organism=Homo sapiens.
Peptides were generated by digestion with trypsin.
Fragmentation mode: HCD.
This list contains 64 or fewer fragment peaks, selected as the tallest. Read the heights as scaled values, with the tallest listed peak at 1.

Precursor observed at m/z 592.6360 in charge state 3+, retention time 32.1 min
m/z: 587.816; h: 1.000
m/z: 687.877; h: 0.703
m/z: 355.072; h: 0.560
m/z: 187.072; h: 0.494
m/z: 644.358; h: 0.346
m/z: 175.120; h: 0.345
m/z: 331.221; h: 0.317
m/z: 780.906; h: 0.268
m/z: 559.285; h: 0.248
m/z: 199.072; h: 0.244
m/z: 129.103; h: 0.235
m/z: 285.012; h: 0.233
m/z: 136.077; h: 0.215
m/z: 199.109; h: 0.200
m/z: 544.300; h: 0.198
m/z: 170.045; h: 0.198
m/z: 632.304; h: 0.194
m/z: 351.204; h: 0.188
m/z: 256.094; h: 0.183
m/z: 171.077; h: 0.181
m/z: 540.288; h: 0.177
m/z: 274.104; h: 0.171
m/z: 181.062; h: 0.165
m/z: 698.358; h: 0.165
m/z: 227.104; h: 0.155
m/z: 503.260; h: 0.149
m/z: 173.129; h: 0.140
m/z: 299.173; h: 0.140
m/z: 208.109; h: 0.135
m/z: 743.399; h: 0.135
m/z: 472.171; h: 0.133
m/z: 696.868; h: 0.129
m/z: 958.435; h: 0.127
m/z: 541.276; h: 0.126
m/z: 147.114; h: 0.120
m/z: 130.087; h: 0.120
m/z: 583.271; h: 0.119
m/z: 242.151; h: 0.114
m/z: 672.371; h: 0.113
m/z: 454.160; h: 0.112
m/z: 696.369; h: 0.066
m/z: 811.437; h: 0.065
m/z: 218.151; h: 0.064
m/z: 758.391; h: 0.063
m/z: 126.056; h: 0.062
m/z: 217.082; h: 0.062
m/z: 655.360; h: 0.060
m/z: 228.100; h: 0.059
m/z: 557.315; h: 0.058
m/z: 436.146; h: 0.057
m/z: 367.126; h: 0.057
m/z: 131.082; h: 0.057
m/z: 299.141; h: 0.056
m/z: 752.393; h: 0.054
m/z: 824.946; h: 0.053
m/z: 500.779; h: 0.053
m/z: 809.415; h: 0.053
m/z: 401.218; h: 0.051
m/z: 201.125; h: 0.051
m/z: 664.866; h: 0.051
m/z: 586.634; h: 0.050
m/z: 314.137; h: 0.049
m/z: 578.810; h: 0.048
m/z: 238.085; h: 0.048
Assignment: QSGESLSSTALGTPERR (secure)
Precursor error: +2.9 ppm
Matched intensity: 56%
Bonds covered: 10 of 16
From protein: Transcription factor SOX-5 (SOX5, P35711)
Location: 119-135
Species: Homo sapiens
Observed mass: 1774.886 Da
Peak annotations:
175.120	y1
331.221	y2
557.315	y4
500.779	y9(2+)
544.300	y10(2+)
587.816	y11(2+)
644.358	y12(2+)
687.877	y13(2+)
752.393	y14(2+)
780.906	y15(2+)
540.288	y4-17
698.358	y6-17
811.437	y7-17
578.810	y11-18(2+)
743.399	y14-18(2+)
199.072	b2-17
256.094	b3-17
472.171	b5-17
586.634	precursor-18(3+)
173.129	internal SL-28
187.072	internal GE
199.109	internal TP
201.125	internal SL
217.082	internal ES
227.104	internal PE
242.151	internal ALG
274.104	internal SGE